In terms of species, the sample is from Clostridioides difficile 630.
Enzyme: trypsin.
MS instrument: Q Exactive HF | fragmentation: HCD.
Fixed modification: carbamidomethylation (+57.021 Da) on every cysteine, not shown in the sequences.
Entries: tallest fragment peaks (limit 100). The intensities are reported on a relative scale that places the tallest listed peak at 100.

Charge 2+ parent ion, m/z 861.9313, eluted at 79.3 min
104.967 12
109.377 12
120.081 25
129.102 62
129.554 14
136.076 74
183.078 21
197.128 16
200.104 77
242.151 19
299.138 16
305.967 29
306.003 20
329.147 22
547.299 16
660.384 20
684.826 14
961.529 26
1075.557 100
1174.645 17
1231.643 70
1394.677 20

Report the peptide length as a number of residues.
Residues: 16.

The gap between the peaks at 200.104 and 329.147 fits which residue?
The two peaks differ by 129.043; this matches glutamate (E), residue mass 129.043.

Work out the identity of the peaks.
136.076 = Y immonium, 183.078 = b2-17, 200.104 = b2, 242.151 = int. IAG, 329.147 = b3, 547.299 = y5, 660.384 = y6, 961.529 = y9, 1075.557 = y10, 1174.645 = y11, 1231.643 = y12

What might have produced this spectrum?
AQEYGVNTAEIAGMLR
How sure: 99%

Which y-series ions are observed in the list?
y5, y6, y9, y10, y11 and y12.

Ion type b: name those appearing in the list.
b2 and b3.

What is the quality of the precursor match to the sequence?
The theoretical value, m/z 861.9276, yields a relative error of +4.3 ppm.

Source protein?
Multidrug efflux pump (CD630_24070, Q181Y9), residues 710 to 725.